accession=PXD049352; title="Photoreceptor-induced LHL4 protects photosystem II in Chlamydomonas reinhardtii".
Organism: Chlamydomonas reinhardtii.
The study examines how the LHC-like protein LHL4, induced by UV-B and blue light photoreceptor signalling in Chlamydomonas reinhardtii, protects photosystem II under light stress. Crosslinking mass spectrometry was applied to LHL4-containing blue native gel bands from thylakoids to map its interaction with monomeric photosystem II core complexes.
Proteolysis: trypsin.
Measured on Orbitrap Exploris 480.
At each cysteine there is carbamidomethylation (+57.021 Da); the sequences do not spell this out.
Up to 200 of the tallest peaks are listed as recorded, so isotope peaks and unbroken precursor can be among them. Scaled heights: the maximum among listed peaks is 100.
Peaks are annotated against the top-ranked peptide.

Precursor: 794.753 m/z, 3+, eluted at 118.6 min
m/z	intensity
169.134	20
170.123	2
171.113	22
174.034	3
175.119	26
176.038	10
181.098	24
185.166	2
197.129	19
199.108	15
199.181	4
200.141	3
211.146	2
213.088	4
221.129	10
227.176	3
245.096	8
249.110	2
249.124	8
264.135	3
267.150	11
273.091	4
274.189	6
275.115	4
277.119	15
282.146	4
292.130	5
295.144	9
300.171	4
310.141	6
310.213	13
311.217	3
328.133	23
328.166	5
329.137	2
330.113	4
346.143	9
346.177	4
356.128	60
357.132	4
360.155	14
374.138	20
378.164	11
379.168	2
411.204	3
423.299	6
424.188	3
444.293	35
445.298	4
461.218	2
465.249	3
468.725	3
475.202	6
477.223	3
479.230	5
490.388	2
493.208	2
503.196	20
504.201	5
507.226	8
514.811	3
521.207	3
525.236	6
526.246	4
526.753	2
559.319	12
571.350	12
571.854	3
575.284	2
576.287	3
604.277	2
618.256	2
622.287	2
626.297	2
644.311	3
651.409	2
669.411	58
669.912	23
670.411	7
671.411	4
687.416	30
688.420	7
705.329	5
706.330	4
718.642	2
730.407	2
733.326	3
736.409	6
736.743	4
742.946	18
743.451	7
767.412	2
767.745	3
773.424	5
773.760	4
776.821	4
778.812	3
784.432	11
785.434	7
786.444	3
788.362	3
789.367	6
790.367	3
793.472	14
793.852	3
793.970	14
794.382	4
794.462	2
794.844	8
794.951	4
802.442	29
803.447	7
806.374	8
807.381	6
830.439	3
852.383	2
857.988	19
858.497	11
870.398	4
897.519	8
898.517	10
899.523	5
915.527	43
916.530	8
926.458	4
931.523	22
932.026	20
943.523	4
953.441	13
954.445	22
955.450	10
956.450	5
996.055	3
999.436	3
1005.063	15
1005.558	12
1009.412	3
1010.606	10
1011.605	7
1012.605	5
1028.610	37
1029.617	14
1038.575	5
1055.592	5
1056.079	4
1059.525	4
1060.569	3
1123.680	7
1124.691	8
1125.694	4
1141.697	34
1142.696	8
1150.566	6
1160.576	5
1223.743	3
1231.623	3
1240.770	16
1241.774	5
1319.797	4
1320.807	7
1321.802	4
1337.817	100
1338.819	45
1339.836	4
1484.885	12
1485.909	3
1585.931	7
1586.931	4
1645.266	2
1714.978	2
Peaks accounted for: [(1337.817, "y12+"), (356.128, "b3-H2O+"), (669.411, "y12++"), (1338.819, "y12+ 13C"), (915.527, "y8+"), (1028.610, "y9+"), (444.293, "y4+"), (1141.697, "y10+"), (687.416, "y6+"), (802.442, "y7+"), (175.119, "y1+"), (181.098, "internal-PT-H2O"), (669.912, "y12++ 13C"), (931.523, "y16++"), (171.113, "internal-GI"), (169.134, "internal-PV-CO"), (374.138, "b3+"), (503.196, "b4-H2O+"), (932.026, "y16++ 13C"), (197.129, "internal-PV"), (857.988, "y15++"), (742.946, "y13++"), (1240.770, "y11+"), (1005.063, "y17++"), (277.119, "internal-FE"), (199.108, "internal-PT"), (360.155, "internal-FET-H2O"), (1029.617, "y9+ 13C"), (310.213, "internal-PVL"), (559.319, "y5+"), (1484.885, "y13+"), (571.350, "y10++"), (1005.558, "y17++ 13C"), (267.150, "internal-FF-CO"), (378.164, "internal-FET"), (784.432, "y7-H2O+"), (858.497, "y15++ 13C"), (221.129, "internal-TF-CO"), (176.038, "b1+"), (1010.606, "y9-H2O+"), (346.143, "a3+"), (295.144, "internal-FF"), (245.096, "a2+"), (916.530, "y8+ 13C"), (1142.696, "y10+ 13C"), (249.124, "internal-TF"), (897.519, "y8-H2O+"), (1124.691, "y10-H2O+ 13C"), (803.447, "y7+ 13C"), (743.451, "y13++ 13C"), (1011.605, "y9-H2O+ 13C"), (785.434, "y7-H2O+ 13C"), (688.420, "y6+ 13C"), (1123.680, "y10-H2O+"), (670.411, "y12++ 13C2"), (1585.931, "y14+"), (525.236, "internal-TFFE"), (310.141, "b3-CH4SO+"), (423.299, "internal-PVLL"), (736.409, "y19+++"), (274.189, "y2+"), (328.166, "internal-PTF-H2O"), (504.201, "b4-H2O+ 13C"), (1012.605, "y9-H2O+ 13C2"), (773.424, "parent-CH4SO+++"), (1241.774, "y11+ 13C"), (1055.592, "y18++"), (1125.694, "y10-H2O+ 13C2"), (346.177, "internal-PTF"), (773.760, "parent-CH4SO+++ 13C"), (357.132, "b3-H2O+ 13C"), (736.743, "y19+++ 13C"), (1586.931, "y14+ 13C"), (445.298, "y4+ 13C"), (1319.797, "y12-H2O+"), (199.181, "internal-LL-CO"), (273.091, "b2+"), (424.188, "internal-FFE"), (571.854, "y10++ 13C"), (521.207, "b4+"), (1223.743, "y11-NH3+"), (514.811, "y9++"), (786.444, "y7-H2O+ 13C2"), (996.055, "y17-H2O++"), (311.217, "internal-PVL 13C"), (227.176, "internal-LL"), (651.409, "internal-PVLLLD"), (1714.978, "y15+"), (379.168, "internal-FET 13C"), (604.277, "b5-CH4SO+"), (622.287, "internal-PTFFE")]
Rank 1: (fo)-M(ox)PTFFETFPVLLLDKDGIVR
ID confidence: 0.90
Modifications: formylation on the N-terminus and oxidation on M1 | Formula: C112H172N24O31S | Calculated mass: 2381.2341 Da | Intensity explained: 77% | Backbone bonds with an ion: 18 of 19 | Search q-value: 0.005 | Protein: Photosystem II CP47 reaction center protein (psbB, P37255) | Residues: 359-378 | Neutral mass: 2381.237 Da